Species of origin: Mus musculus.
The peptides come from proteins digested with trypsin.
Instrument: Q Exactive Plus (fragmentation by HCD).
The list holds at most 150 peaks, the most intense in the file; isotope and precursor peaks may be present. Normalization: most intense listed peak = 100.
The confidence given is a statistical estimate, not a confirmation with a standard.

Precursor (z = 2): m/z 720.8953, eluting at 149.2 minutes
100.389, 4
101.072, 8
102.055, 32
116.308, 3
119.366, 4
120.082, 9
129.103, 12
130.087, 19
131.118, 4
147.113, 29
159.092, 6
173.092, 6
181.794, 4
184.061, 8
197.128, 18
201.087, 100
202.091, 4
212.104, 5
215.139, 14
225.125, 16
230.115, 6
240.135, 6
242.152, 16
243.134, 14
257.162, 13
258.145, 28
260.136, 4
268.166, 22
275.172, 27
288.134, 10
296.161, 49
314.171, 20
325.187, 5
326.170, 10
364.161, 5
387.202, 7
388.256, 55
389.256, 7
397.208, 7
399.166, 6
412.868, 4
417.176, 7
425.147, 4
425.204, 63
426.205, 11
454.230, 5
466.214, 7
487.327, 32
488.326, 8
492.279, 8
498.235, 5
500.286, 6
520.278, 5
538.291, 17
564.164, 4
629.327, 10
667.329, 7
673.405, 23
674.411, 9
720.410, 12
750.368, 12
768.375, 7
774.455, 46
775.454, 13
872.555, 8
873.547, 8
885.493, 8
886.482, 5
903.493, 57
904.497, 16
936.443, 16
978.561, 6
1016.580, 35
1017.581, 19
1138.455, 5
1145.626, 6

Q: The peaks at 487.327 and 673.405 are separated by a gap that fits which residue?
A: Measured gap 186.078 versus residue mass 186.079: a match to tryptophan (W).

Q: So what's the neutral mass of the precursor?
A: Applying (m/z − 1.00728) × 2 yields 1439.776 Da.

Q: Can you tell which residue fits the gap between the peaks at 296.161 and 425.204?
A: With a residue mass of 129.043, glutamate (E) matches the gap of 129.043.

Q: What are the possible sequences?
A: [Gln->pyro-Glu]-QLAELETWVLQK (secure)

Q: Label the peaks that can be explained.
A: 147.113 y1, 275.172 y2, 388.256 y3, 487.327 y4, 673.405 y5, 774.455 y6, 903.493 y7, 1016.580 y8, 1145.626 y9, 225.125 b2, 296.161 b3, 425.204 b4, 538.291 b5, 667.329 b6, 768.375 b7, 129.103 y1-H2O, 130.087 y1-NH3, 257.162 y2-H2O, 258.145 y2-NH3, 885.493 y7-H2O, 886.482 y7-NH3, 500.286 y8-NH3++, 520.278 b5-H2O, 750.368 b7-H2O, 936.443 b8-H2O, 197.128 a2, 268.166 a3, 397.208 a4, 173.092 internal AE-CO, 201.087 internal AE, 215.139 internal EL-CO, 242.152 internal LQ, 243.134 internal EL, 288.134 internal TW, 314.171 internal LAE, 387.202 internal TWV, 399.166 internal ETW-H2O, 417.176 internal ETW, 101.072 imm. Q, 102.055 imm. E, 159.092 imm. W, 202.091 internal AE M+1, 389.256 y3 M+1, 426.205 b4 M+1, 488.326 y4 M+1, 674.411 y5 M+1, 775.454 y6 M+1, 904.497 y7 M+1, 1017.581 y8 M+1

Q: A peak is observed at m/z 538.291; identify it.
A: What appears at m/z 538.291 is b5, namely the first 5 residues (QLAEL), charge 1+.

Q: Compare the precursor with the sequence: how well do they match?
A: The theoretical value, m/z 720.8903, yields a relative error of +6.9 ppm.